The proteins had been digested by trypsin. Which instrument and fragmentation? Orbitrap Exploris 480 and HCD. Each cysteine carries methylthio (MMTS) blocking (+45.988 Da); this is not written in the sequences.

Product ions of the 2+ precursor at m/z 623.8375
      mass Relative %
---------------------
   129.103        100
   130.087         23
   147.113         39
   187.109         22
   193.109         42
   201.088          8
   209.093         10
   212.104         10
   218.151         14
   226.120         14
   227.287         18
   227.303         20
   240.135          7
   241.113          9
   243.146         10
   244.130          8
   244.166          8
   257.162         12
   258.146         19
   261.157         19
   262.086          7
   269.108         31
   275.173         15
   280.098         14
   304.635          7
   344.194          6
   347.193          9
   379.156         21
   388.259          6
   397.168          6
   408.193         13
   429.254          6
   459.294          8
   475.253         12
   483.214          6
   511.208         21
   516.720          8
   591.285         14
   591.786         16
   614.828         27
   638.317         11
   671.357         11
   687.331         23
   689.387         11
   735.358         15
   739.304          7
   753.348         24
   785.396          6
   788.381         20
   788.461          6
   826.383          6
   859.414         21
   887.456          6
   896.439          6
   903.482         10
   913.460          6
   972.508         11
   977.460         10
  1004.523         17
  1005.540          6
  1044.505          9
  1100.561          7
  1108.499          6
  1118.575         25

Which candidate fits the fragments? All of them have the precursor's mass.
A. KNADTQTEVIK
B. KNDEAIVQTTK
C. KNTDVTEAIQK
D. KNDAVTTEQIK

C, that is, KNTDVTEAIQK. How many b and y ions match? 5 for A, 5 for B, 15 for C and 7 for D.

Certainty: high, 99%
Peak annotations: 129.10 (y1-H2O) | 147.11 (y1) | 614.83 (p-H2O^2+) | 1118.58 (y10) | 130.09 (y1-NH3) | 859.41 (b8) | 788.38 (b7) | 258.15 (y2-NH3) | 1004.52 (y9) | 275.17 (y2) | 226.12 (b2-NH3) | 257.16 (y2-H2O) | 972.51 (b9) | 689.39 (y6) | 903.48 (y8) | 243.15 (b2) | 459.29 (y4) | 1100.56 (b10) | 344.19 (b3) | 788.46 (y7) | 388.26 (y3)